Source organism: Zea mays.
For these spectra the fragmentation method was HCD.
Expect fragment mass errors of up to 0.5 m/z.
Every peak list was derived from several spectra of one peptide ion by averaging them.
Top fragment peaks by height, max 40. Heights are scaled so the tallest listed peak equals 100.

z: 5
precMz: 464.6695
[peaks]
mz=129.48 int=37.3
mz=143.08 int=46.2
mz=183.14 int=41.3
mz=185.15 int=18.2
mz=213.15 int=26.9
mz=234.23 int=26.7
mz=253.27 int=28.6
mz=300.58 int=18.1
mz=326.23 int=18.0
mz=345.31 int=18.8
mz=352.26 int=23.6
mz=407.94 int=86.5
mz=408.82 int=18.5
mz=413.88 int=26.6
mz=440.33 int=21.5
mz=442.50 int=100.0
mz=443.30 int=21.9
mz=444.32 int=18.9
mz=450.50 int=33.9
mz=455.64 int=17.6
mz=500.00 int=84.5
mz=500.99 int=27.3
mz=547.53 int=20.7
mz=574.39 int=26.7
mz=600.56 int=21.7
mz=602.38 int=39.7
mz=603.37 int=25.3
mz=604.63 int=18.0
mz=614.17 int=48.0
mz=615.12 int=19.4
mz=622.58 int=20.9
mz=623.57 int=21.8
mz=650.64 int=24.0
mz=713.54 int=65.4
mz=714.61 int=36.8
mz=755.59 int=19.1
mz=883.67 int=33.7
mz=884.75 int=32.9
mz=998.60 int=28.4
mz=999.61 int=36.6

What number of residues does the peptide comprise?
Its length is 21 residues.

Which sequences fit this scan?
{"VDHLHPDLAIDPLGILRPLSK": 0.99}

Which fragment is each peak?
442.50	y8++
407.94	b7++
500.00	b9++
713.54	y6
614.17	b11++
602.38	b5
714.61	y6 isotope
883.67	y8
998.60	b9
574.39	a5 or b16+++
234.23	y2
413.88	y7++
352.26	b3
600.56	y5
547.53	y10++ or b10-H2O++
444.32	y4

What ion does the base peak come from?
m/z 442.50 is labelled y8++, which refers to the last 8 residues (GILRPLSK), charge 2+.

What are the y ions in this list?
y2, y4, y5, y6, y7 and y8.

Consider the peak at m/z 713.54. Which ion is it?
Peak m/z 713.54 -> y6: the last 6 residues (LRPLSK), charge 1+.